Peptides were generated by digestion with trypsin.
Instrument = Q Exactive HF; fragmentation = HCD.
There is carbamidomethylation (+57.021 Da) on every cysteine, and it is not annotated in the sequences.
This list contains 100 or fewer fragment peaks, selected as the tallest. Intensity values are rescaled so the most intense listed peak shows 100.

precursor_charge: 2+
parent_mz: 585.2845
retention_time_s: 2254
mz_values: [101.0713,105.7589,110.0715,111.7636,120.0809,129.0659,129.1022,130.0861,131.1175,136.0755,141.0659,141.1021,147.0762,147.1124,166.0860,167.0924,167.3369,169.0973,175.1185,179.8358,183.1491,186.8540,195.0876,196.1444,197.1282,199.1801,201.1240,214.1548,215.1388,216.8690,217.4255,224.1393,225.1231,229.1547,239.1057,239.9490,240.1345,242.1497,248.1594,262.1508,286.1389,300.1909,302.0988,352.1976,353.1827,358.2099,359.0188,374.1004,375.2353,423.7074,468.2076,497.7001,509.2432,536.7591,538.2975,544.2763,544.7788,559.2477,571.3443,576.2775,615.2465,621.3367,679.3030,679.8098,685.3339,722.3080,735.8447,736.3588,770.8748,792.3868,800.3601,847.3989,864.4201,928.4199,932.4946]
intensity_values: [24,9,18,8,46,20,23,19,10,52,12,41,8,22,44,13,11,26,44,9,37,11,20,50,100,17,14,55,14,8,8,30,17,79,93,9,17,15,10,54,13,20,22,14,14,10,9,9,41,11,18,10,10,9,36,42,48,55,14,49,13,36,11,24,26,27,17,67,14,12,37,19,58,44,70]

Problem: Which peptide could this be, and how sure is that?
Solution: QLQDM(ox)YLSR - confident

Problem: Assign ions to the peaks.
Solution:
- y1+ +R, 175.1185
- y2+ +S, 262.1508
- y3+ +L, 375.2353
- y4+ +Y, 538.2975
- y5+ +M(ox), 685.3339
- y6+ +D, 800.3601
- y7+ +Q, 928.4199
- b2+ +QL, 242.1497
- y3-NH3+, 358.2099
- y5-CH4SO+, 621.3367
- y6-CH4SO+, 736.3588
- y7-CH4SO+, 864.4201
- b2-H2O+, 224.1393
- b2-NH3+, 225.1231
- b3-H2O+, 352.1976
- b3-NH3+, 353.1827
- b4-NH3+, 468.2076
- b5-NH3+, 615.2465
- a1+, 101.0713
- a2+, 214.1548
- parent-H2O++, 576.2775
- immonium Y, 136.0755

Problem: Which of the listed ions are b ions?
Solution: b2.

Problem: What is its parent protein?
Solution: Magnesium-chelatase subunit ChlH, chloroplastic (CHLH, Q9FNB0, Arabidopsis thaliana), residues 1168 to 1176 (other genes whose proteins hold it: 1).

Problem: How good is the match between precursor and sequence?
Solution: From the calculated m/z, 585.2846, an error of -0.2 ppm follows.

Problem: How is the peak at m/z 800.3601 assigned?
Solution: mz=800.3601; ion=y6+; description=the last 6 residues (DMYLSR), charge 1+